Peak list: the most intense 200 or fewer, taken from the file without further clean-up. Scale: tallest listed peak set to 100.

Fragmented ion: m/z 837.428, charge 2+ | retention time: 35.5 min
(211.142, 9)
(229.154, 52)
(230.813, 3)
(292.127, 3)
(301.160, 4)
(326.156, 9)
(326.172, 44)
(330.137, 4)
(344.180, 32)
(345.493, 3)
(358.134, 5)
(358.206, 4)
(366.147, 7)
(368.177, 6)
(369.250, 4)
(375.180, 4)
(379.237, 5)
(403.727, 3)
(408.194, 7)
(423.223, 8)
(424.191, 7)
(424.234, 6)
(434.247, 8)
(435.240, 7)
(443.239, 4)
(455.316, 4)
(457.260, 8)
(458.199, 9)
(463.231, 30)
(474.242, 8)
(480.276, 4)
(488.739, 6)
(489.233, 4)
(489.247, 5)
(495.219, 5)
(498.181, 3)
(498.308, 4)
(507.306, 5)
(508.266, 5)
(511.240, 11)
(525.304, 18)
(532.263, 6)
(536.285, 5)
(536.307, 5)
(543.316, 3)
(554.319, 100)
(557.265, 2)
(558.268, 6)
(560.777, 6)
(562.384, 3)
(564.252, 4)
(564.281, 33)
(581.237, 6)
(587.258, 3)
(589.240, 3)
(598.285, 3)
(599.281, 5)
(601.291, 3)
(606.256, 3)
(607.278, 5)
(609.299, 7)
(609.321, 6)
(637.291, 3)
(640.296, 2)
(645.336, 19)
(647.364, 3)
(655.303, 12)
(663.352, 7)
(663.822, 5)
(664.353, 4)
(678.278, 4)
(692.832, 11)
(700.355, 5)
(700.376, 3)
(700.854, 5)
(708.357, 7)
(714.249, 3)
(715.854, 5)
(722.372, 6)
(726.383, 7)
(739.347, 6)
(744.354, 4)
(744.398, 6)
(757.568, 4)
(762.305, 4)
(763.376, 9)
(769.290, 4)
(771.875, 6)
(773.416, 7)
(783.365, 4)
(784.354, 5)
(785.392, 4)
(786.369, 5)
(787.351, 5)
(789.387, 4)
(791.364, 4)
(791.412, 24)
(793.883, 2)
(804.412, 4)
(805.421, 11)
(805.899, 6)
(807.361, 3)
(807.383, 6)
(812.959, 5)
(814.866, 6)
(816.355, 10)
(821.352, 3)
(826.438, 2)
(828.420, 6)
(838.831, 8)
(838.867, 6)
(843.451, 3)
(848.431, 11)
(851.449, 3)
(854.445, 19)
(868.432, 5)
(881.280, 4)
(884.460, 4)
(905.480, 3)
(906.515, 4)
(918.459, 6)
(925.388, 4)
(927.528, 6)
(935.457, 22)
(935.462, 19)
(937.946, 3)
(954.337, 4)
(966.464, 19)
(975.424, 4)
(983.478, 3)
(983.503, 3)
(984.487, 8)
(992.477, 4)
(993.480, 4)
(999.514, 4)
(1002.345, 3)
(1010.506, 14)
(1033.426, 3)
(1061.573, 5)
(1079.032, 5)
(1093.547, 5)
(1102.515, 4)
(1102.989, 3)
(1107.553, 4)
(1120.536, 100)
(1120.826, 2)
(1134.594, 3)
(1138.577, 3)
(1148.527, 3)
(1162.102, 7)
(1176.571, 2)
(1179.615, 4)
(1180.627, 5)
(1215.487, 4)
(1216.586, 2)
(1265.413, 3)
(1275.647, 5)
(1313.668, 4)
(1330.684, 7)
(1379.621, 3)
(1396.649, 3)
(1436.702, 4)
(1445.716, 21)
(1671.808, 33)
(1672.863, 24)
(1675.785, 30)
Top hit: HEPVTVQGSGQPLDPL, probability 99%
Mods: none
Formula: C73H116N20O25
Bonds covered: 12 of 15
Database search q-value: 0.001
Protein: Lipoprotein (CCNA_02597, A0A0H3C9H7)
Taxon: Caulobacter vibrioides
Peptide ends: one end was not made by the enzyme
Residues the ladder does not order: H1-V4
Peaks accounted for: 211.142 is y2-H2O; 229.154 is y2; 326.172 is y3-H2O; 344.180 is y3; 423.223 is internal PLDP; 457.260 is y4; 463.231 is b4; 525.304 is internal PVTVQ; 536.285 is a5; 536.307 is y5-H2O; 554.319 is y5; 560.777 is b11²⁺; 564.281 is b5; 609.299 is b12²⁺; 645.336 is b6-H2O; 663.352 is b6; 664.353 is b6 13C; 722.372 is y7-NH3; 763.376 is b15-NH3²⁺; 771.875 is b15²⁺; 791.412 is b7; 826.438 is y8; 828.420 is p-H2O²⁺; 848.431 is b8; 935.457 is b9; 992.477 is b10; 993.480 is b10 13C; 1093.547 is y11-NH3; 1102.515 is b11-H2O; 1120.536 is b11; 1313.668 is b13-NH3; 1330.684 is b13; 1445.716 is b14

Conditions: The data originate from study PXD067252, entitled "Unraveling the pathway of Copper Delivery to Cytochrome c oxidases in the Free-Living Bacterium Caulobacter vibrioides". This one is from Caulobacter vibrioides NA1000. Sample conditions: strain: NA1000; material: whole cells. For digestion, trypsin was used. Note that the instrument was timsTOF Pro.